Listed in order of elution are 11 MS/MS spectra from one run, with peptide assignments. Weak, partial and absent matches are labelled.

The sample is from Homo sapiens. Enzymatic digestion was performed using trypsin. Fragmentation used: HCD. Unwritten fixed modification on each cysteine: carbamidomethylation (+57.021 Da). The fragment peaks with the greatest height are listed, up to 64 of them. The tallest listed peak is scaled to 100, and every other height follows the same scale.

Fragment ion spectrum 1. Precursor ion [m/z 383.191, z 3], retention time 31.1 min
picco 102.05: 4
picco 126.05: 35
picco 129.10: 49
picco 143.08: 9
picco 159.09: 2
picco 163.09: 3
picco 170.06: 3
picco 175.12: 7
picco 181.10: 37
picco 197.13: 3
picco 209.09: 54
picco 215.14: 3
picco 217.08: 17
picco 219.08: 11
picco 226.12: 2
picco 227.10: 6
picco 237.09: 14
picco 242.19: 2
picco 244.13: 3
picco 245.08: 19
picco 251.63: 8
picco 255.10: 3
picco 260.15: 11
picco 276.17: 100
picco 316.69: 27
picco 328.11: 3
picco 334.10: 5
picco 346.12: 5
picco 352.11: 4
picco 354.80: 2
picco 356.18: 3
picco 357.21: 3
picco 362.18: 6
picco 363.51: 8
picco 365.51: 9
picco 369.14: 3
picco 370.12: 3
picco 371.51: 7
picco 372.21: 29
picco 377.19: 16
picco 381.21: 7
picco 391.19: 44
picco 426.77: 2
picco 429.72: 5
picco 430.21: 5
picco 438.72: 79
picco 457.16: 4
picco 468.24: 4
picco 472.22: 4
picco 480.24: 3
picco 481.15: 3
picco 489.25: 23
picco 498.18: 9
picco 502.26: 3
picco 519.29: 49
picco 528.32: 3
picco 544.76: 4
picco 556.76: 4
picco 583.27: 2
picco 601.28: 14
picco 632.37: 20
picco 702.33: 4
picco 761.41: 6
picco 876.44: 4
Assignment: [Acetyl]-QTDEIKDTR [99%]
Modifications: acetylation on the N-terminus | Calculated mass: 1146.5517 Da | Explained intensity: 63%
Fragment ions: 102.05 = immonium E | 143.08 = a1 | 175.12 = y1 | 217.08 = internal TD | 242.19 = internal IK | 244.13 = a2 | 245.08 = internal DE | 251.63 = y4-17(2+) | 255.10 = b2-17 | 260.15 = y4(2+) | 276.17 = y2 | 316.69 = y5(2+) | 328.11 = internal TDE-18 | 346.12 = internal TDE | 357.21 = internal IKD | 369.14 = b3-18 | 370.12 = b3-17 | 372.21 = y6-18(2+) | 377.19 = precursor-18(3+) | 381.21 = y6(2+) | 391.19 = y3 | 429.72 = y7-18(2+) | 430.21 = y7-17(2+) | 438.72 = y7(2+) | 480.24 = y8-18(2+) | 489.25 = y8(2+) | 498.18 = b4-18 | 502.26 = y4-17 | 519.29 = y4 | 632.37 = y5 | 761.41 = y6 | 876.44 = y7

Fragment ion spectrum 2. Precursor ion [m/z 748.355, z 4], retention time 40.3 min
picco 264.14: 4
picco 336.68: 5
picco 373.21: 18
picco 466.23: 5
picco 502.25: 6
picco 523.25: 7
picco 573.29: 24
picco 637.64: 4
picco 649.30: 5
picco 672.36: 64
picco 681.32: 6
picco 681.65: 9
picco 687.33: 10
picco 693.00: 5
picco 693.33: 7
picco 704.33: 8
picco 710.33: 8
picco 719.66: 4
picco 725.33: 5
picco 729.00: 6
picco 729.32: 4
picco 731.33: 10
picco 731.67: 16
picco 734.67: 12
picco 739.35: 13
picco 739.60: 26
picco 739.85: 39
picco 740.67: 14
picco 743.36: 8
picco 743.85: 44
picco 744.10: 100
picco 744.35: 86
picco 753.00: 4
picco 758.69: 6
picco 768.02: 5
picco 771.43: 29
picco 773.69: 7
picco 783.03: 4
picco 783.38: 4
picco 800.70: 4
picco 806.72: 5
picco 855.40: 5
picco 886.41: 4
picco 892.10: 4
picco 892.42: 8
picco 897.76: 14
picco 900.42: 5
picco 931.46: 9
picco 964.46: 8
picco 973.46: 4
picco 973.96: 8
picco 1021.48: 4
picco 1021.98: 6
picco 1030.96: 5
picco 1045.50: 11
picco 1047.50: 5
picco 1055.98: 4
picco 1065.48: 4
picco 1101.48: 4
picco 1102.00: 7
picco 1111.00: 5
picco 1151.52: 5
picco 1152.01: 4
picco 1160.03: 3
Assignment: [Acetyl]-EKQTDEIKDTRNESTQNCVVAEPEK [85%]; or something unlisted [15%]
Modifications: acetylation on the N-terminus | Calculated mass: 2989.3935 Da | Explained intensity: 68%
Fragment ions: 336.68 = y6(2+) | 373.21 = y3 | 466.23 = y8(2+) | 502.25 = y4 | 523.25 = y9(2+) | 573.29 = y5 | 649.30 = b16(3+) | 672.36 = y6 | 681.32 = y12(2+) | 687.33 = b17(3+) | 740.67 = b18(3+) | 743.85 = precursor-18(4+) | 744.10 = precursor-17(4+) | 744.35 = precursor-17(4+) iso1 | 771.43 = y7 | 773.69 = b19(3+) | 783.03 = y20(3+) | 806.72 = b20(3+) | 886.41 = b7 | 897.76 = y23(3+) | 900.42 = b15-18(2+) | 931.46 = y8 | 964.46 = b16-18(2+) | 973.46 = b16(2+) | 973.96 = b16(2+) iso1 | 1021.48 = b17-18(2+) | 1021.98 = b17-17(2+) | 1045.50 = y9 | 1101.48 = b18-18(2+) | 1102.00 = b18-17(2+) | 1151.52 = b19-17(2+) | 1160.03 = b19(2+)

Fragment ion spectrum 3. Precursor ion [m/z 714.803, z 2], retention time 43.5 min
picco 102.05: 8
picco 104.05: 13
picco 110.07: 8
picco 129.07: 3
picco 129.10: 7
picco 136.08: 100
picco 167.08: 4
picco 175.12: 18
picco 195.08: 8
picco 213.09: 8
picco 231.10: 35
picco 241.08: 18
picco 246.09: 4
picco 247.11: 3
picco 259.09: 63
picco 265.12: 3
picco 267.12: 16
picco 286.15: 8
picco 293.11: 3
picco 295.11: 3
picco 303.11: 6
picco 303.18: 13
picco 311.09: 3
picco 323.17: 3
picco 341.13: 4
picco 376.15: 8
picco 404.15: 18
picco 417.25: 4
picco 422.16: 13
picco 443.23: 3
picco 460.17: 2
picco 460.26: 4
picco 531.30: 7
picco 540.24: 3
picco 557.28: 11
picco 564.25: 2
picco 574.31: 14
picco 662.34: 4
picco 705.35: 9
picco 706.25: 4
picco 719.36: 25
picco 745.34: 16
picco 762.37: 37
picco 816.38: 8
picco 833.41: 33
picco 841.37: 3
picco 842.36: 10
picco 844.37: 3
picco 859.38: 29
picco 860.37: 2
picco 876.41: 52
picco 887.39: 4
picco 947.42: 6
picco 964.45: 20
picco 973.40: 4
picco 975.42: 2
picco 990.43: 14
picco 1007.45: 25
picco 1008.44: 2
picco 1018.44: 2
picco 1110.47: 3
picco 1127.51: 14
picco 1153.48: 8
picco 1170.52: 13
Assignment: EEYMNGMNRQ[Deamidated]R [50%]; or EEYMNGMNR[Deamidated]QR [45%]
Fragment ions (top candidate): 102.05 = a1 | 104.05 = immonium M | 136.08 = immonium Y | 175.12 = y1 | 231.10 = a2 | 241.08 = b2-18 | 246.09 = internal MN | 259.09 = b2 | 265.12 = internal EY-28 | 267.12 = internal YM-28 | 286.15 = y2-18 | 293.11 = internal EY | 295.11 = internal YM | 303.11 = internal MNG | 404.15 = b3-18 | 422.16 = b3 | 443.23 = y3-17 | 460.26 = y3 | 557.28 = y4-17 | 574.31 = y4 | 705.35 = y5 | 706.25 = b6-18 | 745.34 = y6-17 | 762.37 = y6 | 859.38 = y7-17 | 876.41 = y7 | 990.43 = y8-17 | 1007.45 = y8 | 1153.48 = y9-17 | 1170.52 = y9

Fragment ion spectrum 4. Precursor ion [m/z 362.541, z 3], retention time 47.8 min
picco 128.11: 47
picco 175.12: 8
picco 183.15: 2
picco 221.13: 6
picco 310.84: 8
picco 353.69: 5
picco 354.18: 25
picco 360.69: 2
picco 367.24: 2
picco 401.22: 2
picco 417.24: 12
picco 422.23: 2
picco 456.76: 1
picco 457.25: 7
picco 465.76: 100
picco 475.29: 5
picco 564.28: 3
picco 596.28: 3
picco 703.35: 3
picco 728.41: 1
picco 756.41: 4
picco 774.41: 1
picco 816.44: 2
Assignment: [Acetyl]-LPLRYPER [99%]
Modifications: acetylation on the N-terminus | Calculated mass: 1084.6029 Da | Explained intensity: 80%
Fragment ions: 128.11 = a1 | 175.12 = y1 | 310.84 = y7(3+) | 360.69 = y5(2+) | 367.24 = internal PLR | 401.22 = y3 | 417.24 = y6(2+) | 456.76 = y7-18(2+) | 457.25 = y7-17(2+) | 465.76 = y7(2+) | 564.28 = y4 | 703.35 = y5-17 | 756.41 = internal PLRYPE | 816.44 = y6-17

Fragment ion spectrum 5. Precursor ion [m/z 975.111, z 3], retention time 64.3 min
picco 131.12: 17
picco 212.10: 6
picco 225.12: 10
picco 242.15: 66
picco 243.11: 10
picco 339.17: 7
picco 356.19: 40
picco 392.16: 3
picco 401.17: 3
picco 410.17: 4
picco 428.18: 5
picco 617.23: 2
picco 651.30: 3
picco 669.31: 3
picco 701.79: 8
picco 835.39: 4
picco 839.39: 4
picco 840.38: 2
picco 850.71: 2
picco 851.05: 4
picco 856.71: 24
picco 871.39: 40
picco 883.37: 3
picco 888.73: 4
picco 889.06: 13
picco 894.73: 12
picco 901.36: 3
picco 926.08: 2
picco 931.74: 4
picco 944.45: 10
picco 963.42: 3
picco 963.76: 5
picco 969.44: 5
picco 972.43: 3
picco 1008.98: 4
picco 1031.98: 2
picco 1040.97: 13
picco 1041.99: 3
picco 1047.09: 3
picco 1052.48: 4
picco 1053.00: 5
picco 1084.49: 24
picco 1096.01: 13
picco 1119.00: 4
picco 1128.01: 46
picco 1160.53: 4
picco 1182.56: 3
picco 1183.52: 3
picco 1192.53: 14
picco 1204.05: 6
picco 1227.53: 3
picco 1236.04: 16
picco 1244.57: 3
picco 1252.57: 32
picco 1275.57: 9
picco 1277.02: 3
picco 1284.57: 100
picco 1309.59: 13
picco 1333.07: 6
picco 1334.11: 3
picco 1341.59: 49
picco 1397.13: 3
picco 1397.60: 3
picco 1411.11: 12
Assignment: LQNPSESSEPIPLESREEYM[Oxidation]NGMNR [55%]; or LQNPSESSEPIPLESREEYMNGM[Oxidation]NR [45%]
Fragment ions (top candidate): 212.10 = internal NP | 225.12 = b2-17 | 242.15 = b2 | 243.11 = internal QN | 339.17 = b3-17 | 356.19 = b3 | 401.17 = internal PSES | 428.18 = internal NPSE | 651.30 = b6-18 | 669.31 = b6 | 701.79 = y11(2+) | 839.39 = y14-64(2+) | 856.71 = y22(3+) | 871.39 = y14(2+) | 894.73 = y23(3+) | 901.36 = y7 | 969.44 = precursor-17(3+) | 972.43 = b9 | 1008.98 = y17-64(2+) | 1040.97 = y17(2+) | 1084.49 = y18(2+) | 1096.01 = y19-64(2+) | 1119.00 = y19-18(2+) | 1128.01 = y19(2+) | 1160.53 = y20-64(2+) | 1182.56 = b11 | 1183.52 = y20-18(2+) | 1192.53 = y20(2+) | 1204.05 = y21-64(2+) | 1227.53 = y21-17(2+) | 1236.04 = y21(2+) | 1252.57 = b22(2+) | 1275.57 = y22-18(2+) | 1284.57 = y22(2+) | 1309.59 = y23-64(2+) | 1333.07 = y23-17(2+) | 1341.59 = y23(2+)

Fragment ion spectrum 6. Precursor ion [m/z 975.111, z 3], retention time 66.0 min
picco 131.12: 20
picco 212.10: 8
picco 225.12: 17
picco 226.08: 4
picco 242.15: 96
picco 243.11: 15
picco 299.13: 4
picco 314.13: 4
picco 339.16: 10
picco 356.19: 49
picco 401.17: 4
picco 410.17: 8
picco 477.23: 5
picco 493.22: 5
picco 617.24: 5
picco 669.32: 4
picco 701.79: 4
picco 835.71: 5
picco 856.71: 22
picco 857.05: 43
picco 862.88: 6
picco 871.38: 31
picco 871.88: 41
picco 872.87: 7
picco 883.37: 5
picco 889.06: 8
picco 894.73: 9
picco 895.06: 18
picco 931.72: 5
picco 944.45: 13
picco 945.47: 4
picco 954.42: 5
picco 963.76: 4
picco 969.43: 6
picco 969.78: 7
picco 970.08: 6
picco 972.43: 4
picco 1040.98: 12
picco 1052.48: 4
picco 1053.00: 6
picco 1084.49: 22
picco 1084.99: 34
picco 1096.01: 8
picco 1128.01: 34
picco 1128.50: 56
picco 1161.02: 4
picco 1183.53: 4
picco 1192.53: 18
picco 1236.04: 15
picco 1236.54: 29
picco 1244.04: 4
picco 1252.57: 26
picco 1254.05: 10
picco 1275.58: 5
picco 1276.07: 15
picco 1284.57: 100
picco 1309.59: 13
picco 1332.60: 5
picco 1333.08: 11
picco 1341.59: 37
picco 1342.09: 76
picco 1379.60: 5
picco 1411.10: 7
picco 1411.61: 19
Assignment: LQNPSESSEPIPLESREEYM[Oxidation]NGMNR [65%]; or LQNPSESSEPIPLESREEYMNGM[Oxidation]NR [35%]
Fragment ions (top candidate): 212.10 = internal NP | 225.12 = b2-17 | 242.15 = b2 | 243.11 = internal QN | 299.13 = internal NPS | 314.13 = internal PSE | 339.16 = b3-17 | 356.19 = b3 | 401.17 = internal PSES | 477.23 = y4 | 617.24 = internal PSESSE | 669.32 = b6 | 856.71 = y22(3+) | 857.05 = y22(3+) iso1 | 871.38 = y14(2+) | 871.88 = y14(2+) iso1 | 894.73 = y23(3+) | 895.06 = y23(3+) iso1 | 954.42 = b9-18 | 969.43 = precursor-17(3+) | 972.43 = b9 | 1040.98 = y17(2+) | 1084.49 = y18(2+) | 1084.99 = y18(2+) iso1 | 1096.01 = y19-64(2+) | 1128.01 = y19(2+) | 1128.50 = y19(2+) iso1 | 1183.53 = y20-18(2+) | 1192.53 = y20(2+) | 1236.04 = y21(2+) | 1236.54 = y21(2+) iso1 | 1252.57 = b22(2+) | 1275.58 = y22-18(2+) | 1284.57 = y22(2+) | 1309.59 = y23-64(2+) | 1332.60 = y23-18(2+) | 1333.08 = y23-17(2+) | 1341.59 = y23(2+) | 1342.09 = y23(2+) iso1

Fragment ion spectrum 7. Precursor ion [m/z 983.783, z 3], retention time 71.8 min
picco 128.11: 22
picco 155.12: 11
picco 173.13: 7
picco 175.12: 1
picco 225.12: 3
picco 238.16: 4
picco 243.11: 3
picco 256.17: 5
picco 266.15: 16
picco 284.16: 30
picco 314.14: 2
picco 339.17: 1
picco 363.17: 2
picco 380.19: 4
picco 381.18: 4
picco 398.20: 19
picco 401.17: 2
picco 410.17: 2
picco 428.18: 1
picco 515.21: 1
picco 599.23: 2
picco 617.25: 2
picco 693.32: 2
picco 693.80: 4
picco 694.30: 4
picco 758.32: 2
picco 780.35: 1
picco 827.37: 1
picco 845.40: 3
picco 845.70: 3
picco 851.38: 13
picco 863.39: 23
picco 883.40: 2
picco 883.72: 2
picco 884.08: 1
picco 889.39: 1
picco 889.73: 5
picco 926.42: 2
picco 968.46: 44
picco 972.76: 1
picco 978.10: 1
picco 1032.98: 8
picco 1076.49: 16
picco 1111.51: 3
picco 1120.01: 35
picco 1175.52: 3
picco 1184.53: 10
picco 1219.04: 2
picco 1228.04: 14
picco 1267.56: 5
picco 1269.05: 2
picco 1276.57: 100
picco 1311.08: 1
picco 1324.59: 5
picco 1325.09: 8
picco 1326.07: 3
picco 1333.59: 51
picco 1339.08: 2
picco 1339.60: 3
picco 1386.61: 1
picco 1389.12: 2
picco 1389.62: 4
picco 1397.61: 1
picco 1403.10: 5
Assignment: [Acetyl]-LQNPSESSEPIPLESREEYMNGMNR [99%]
Modifications: acetylation on the N-terminus | Calculated mass: 2948.3280 Da | Explained intensity: 86%
Fragment ions: 128.11 = a1 | 175.12 = y1 | 243.11 = internal QN | 256.17 = a2 | 266.15 = b2-18 | 284.16 = b2 | 314.14 = internal PSE | 380.19 = b3-18 | 381.18 = b3-17 | 398.20 = b3 | 401.17 = internal PSES | 428.18 = internal NPSE | 693.32 = b6-18 | 693.80 = y11(2+) | 694.30 = b6-17 | 758.32 = y12(2+) | 780.35 = b7-18 | 851.38 = y22(3+) | 863.39 = y14(2+) | 968.46 = b17(2+) | 978.10 = precursor-17(3+) | 1032.98 = b18(2+) | 1076.49 = y18(2+) | 1120.01 = y19(2+) | 1175.52 = y20-18(2+) | 1184.53 = y20(2+) | 1219.04 = y21-18(2+) | 1228.04 = y21(2+) | 1267.56 = y22-18(2+) | 1276.57 = y22(2+) | 1324.59 = y23-18(2+) | 1325.09 = y23-17(2+) | 1333.59 = y23(2+) | 1386.61 = y11 | 1389.12 = y24-17(2+) | 1389.62 = y24-17(2+) iso1 | 1397.61 = y24(2+)

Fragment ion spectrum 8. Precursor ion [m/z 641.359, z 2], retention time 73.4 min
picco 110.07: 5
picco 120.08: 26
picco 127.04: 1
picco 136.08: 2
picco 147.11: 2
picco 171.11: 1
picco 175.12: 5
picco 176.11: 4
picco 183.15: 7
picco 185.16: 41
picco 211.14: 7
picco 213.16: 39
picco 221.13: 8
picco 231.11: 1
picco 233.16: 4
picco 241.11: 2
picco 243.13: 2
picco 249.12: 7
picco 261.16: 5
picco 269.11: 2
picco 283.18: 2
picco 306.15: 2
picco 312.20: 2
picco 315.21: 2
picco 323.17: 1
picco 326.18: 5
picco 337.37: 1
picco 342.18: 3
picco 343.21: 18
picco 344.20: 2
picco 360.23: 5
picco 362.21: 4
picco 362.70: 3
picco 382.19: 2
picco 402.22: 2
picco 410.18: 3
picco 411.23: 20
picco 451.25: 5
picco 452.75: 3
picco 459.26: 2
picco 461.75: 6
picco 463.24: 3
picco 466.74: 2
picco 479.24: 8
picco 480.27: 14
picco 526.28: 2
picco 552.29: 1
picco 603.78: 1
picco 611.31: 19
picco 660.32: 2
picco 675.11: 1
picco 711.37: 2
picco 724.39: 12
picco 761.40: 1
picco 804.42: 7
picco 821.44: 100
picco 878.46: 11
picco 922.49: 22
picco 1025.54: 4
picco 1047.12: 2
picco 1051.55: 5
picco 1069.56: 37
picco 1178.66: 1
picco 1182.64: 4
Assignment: VLFTPLMHPAR [99%]
Modifications: none | Calculated mass: 1280.7063 Da | Explained intensity: 88%
Fragment ions: 110.07 = immonium H | 120.08 = immonium F | 175.12 = y1 | 183.15 = internal PL-28 | 185.16 = a2 | 211.14 = internal PL | 213.16 = b2 | 221.13 = internal FT-28 | 231.11 = internal FT-18 | 233.16 = internal LF-28 | 249.12 = internal FT | 261.16 = internal LF | 306.15 = y5(2+) | 326.18 = y3-17 | 342.18 = internal PLM | 343.21 = y3 | 344.20 = internal LFT-18 | 360.23 = b3 | 362.21 = internal LFT | 362.70 = y6(2+) | 382.19 = internal LMH | 411.23 = y7(2+) | 452.75 = y8-18(2+) | 459.26 = internal LFTP | 461.75 = y8(2+) | 463.24 = y4-17 | 479.24 = internal PLMH | 480.27 = y4 | 526.28 = y9-18(2+) | 611.31 = y5 | 724.39 = y6 | 804.42 = y7-17 | 821.44 = y7 | 922.49 = y8 | 1051.55 = y9-18 | 1069.56 = y9 | 1182.64 = y10

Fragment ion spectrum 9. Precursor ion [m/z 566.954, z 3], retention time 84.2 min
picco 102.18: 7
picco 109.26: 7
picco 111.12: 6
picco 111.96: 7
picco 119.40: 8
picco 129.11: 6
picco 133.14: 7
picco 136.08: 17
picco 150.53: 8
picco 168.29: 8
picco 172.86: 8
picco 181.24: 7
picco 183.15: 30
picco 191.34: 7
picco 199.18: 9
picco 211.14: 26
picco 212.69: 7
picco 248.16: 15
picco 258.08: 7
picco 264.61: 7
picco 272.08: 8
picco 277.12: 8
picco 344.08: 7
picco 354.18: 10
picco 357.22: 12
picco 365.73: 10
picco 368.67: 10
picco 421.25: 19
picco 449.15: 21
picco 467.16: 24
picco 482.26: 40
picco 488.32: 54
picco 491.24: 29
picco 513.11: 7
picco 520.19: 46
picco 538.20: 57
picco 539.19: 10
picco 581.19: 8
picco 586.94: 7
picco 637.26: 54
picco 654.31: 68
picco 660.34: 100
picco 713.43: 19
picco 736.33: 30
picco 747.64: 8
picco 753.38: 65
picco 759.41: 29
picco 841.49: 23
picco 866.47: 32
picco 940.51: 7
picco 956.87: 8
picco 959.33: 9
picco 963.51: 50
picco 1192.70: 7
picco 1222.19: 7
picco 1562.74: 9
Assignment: [Acetyl]-CYTAVVPLVYGGETK [99%]
Modifications: acetylation on the N-terminus | Calculated mass: 1697.8335 Da | Explained intensity: 54%
Fragment ions: 136.08 = immonium Y | 183.15 = internal PL-28 | 211.14 = internal PL | 248.16 = y2 | 449.15 = b3-18 | 467.16 = b3 | 482.26 = y9(2+) | 491.24 = y5 | 520.19 = b4-18 | 538.20 = b4 | 637.26 = b5 | 654.31 = y6 | 736.33 = b6 | 753.38 = y7 | 866.47 = y8 | 963.51 = y9

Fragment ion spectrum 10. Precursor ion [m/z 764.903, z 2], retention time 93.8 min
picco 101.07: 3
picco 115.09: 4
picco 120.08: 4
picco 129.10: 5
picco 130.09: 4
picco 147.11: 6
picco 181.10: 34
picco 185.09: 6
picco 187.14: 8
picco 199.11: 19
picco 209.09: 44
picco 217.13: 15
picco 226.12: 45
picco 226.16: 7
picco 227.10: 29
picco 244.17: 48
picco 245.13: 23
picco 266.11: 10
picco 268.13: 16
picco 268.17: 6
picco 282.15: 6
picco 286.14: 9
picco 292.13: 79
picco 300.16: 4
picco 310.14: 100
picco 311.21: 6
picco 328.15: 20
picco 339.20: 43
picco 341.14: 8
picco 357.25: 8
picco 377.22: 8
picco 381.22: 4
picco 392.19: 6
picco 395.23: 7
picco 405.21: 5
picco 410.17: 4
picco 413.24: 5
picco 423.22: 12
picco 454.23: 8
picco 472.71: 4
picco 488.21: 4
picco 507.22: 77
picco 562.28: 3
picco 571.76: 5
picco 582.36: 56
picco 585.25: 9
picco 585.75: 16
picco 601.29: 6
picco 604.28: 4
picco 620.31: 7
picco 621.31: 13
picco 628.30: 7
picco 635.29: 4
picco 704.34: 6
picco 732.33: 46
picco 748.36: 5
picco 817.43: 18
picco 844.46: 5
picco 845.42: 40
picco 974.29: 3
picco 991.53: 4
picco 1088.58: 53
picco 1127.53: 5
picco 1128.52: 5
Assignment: [Acetyl]-SPTIPFFDPQIPK [99%]
Modifications: acetylation on the N-terminus | Calculated mass: 1527.7973 Da | Explained intensity: 58%
Fragment ions: 101.07 = immonium Q | 120.08 = immonium F | 129.10 = y1-18 | 130.09 = y1-17 | 147.11 = y1 | 199.11 = a2 | 209.09 = b2-18 | 226.16 = y2-18 | 227.10 = b2 | 244.17 = y2 | 300.16 = a3 | 310.14 = b3-18 | 328.15 = b3 | 339.20 = internal PQI | 341.14 = internal DPQ | 357.25 = y3 | 392.19 = internal PFF | 410.17 = internal FFD | 423.22 = b4-18 | 454.23 = internal DPQI | 488.21 = internal FDPQ | 507.22 = internal PFFD | 582.36 = y5 | 604.28 = internal PFFDP | 732.33 = internal PFFDPQ | 844.46 = y7 | 1088.58 = y9

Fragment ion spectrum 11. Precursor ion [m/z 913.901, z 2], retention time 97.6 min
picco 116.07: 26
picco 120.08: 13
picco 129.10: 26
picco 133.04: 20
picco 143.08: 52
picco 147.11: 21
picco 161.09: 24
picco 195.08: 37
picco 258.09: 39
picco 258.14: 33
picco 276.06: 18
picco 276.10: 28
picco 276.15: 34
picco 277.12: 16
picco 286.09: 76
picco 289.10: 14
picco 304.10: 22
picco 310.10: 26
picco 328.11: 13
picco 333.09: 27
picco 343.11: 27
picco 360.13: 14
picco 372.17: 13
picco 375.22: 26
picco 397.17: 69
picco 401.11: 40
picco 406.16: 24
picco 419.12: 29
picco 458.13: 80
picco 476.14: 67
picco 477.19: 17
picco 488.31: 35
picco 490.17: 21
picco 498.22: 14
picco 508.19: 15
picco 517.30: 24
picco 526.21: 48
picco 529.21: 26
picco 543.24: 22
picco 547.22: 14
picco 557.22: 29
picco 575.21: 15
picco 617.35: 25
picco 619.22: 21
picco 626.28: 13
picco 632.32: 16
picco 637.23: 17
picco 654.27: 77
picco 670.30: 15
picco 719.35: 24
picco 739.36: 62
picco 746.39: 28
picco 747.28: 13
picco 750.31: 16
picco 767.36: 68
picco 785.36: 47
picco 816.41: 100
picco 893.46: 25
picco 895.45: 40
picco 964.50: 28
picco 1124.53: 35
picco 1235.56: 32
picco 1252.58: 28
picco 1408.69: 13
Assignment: [Acetyl]-TCDGVQCAFEELVEK [99%]
Modifications: acetylation on the N-terminus | Calculated mass: 1825.7863 Da | Explained intensity: 46%
Fragment ions: 116.07 = a1 | 120.08 = immonium F | 129.10 = y1-18 | 133.04 = immonium C(cam) | 147.11 = y1 | 258.14 = y2-18 | 276.10 = a2 | 276.15 = y2 | 286.09 = b2-18 | 304.10 = b2 | 333.09 = internal CDG | 360.13 = internal QCA | 372.17 = internal EEL | 375.22 = y3 | 401.11 = b3-18 | 406.16 = internal FEE | 419.12 = b3 | 458.13 = b4-18 | 476.14 = b4 | 488.31 = y4 | 508.19 = internal CAFE | 547.22 = a5 | 575.21 = b5 | 617.35 = y5 | 746.39 = y6 | 893.46 = y7 | 964.50 = y8 | 1124.53 = y9 | 1235.56 = y10-17 | 1252.58 = y10